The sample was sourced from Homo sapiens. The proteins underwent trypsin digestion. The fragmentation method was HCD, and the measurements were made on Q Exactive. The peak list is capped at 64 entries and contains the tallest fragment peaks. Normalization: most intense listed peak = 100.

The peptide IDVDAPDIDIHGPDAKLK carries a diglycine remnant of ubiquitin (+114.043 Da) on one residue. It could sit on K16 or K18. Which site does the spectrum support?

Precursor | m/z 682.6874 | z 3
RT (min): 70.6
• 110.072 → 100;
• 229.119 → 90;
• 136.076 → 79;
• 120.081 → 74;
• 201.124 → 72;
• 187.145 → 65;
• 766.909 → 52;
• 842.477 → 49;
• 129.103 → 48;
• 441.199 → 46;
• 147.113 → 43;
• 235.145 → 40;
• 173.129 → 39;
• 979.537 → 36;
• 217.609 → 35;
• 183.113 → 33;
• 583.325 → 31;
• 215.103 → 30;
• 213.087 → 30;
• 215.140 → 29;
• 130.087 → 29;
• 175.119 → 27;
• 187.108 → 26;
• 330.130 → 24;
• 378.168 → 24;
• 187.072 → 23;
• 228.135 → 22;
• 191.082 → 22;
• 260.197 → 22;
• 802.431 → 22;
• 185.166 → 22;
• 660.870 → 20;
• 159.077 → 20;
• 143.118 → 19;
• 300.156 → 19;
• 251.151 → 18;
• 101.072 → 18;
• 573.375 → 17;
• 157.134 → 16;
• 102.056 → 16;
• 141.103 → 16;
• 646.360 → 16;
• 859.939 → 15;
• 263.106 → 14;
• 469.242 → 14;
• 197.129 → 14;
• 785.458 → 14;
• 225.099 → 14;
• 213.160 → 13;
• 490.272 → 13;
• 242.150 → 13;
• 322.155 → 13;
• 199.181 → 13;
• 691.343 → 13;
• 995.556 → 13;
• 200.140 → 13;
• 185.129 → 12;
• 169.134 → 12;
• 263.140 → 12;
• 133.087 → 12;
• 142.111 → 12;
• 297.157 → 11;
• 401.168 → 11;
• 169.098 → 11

Localized to K16: IDVDAPDIDIHGPDAK(gg)LK. Looking at y1 at 147.113 and y2 at 260.197, the match is with K16, not with K18.

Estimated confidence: near certain
Annotation: {"110.07": "immonium H", "129.10": "y1-H2O", "130.09": "y1-NH3", "147.11": "y1", "201.12": "a2", "229.12": "b2", "260.20": "y2", "330.13": "DVD internal", "401.17": "DVDA internal", "441.20": "PDID internal", "490.27": "y8²⁺", "573.38": "y4", "660.87": "y11²⁺", "691.34": "PDIDIH internal", "766.91": "y13²⁺", "785.46": "y6", "802.43": "y14²⁺", "842.48": "y7", "859.94": "y15²⁺", "979.54": "y8"}